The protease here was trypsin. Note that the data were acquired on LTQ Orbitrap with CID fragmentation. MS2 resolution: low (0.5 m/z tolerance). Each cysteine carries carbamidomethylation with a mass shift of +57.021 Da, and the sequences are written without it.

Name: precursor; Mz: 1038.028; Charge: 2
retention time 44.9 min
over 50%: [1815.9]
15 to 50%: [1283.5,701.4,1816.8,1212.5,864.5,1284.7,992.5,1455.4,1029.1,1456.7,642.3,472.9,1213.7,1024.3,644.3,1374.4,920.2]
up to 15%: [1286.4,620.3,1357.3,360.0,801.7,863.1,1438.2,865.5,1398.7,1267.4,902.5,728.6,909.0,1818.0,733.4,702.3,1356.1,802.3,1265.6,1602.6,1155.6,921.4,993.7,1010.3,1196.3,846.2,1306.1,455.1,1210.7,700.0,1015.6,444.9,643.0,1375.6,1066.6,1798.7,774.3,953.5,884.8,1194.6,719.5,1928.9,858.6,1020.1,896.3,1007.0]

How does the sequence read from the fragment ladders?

The neutral mass of the precursor (m/z 1038.028, 2+) is 2074.041 Da.

Reading the y ions from the C-terminus, with water plus a proton (19.018) as the start:
y(n) 644.3: +625.3 = a gap, left open
y(n) 701.4: +57.1 = G
y(n) 864.5: +163.1 = Y
y(n) 992.5: +128.0 = K/Q
y(n) 1155.6: +163.1 = Y
y(n) 1212.5: +56.9 = G
y(n) 1283.5: +71.0 = A
y(n) 1398.7: +115.2 = D
y(n) 1455.4: +56.7 = G
y(n) 1602.6: +147.2 = F
y(n) 1816.8: +214.2 = a gap, perhaps D + V, or L/I + T
Between the last y ion and the whole peptide (MH+): 258.2 = maybe E + E

Stepping through the b ions from the N-terminus, beginning from a proton (1.007):
b(n) 360.0: +359.0 = a gap, left open
b(n) 472.9: +112.9 = L/I
b(n) 620.3: +147.4 = F
b(n) 863.1: +242.8 = a gap, perhaps D + K/Q, or E + N, or G + W, or R + S
b(n) 920.2: +57.1 = G
b(n) 1374.4: +454.2 = a gap, left open
b(n) 1815.9: +441.5 = a gap, left open
b(n) 1928.9: +113.0 = L/I
Step from the last b ion to MH+ less water: 128.1 = K/Q

From b 360.0, y 1816.8 and the neutral mass: 100.7 = T
From b 1815.9, y 644.3 and the neutral mass: 384.1 = a gap, left open

Result: {258.2}TLFGDAGY(K/Q)YG{384.1}L(K/Q), incomplete where a mass is shown. Each L may be isoleucine.

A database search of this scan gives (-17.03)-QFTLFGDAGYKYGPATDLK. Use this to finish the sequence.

258.2: (-17.03)-QF, 258.100 by calculation
384.1: PATD, 384.164 by calculation
Calculated mass 2074.005 Da; observed 2074.041 Da.

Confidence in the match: 90%
Explained peaks: 360.0 = b3 | 444.9 = a4 | 455.1 = b4-H2O | 472.9 = b4 | 620.3 = b5 | 642.3 = y12^2+ | 644.3 = y6 | 700.0 = y13^2+ | 701.4 = y7 | 702.3 = y7 isotope | 719.5 = y14-H2O^2+ | 728.6 = y14^2+ | 774.3 = b7-H2O | 801.7 = y15^2+ | 846.2 = b8-NH3 | 858.6 = y16^2+ | 863.1 = b8 | 864.5 = y8 | 865.5 = y8 isotope | 902.5 = b9-H2O | 909.0 = y17^2+ | 920.2 = b9 | 921.4 = b9 isotope | 992.5 = y9 | 993.7 = y9 isotope | 1029.1 = prec-H2O^2+ | 1066.6 = b10-NH3 | 1155.6 = y10 | 1212.5 = y11 | 1213.7 = y11 isotope | 1265.6 = y12-H2O | 1283.5 = y12 | 1374.4 = b12 | 1398.7 = y13 | 1455.4 = y14 | 1602.6 = y15 | 1815.9 = b17 | 1816.8 = y17 | 1818.0 = y17 isotope | 1928.9 = b18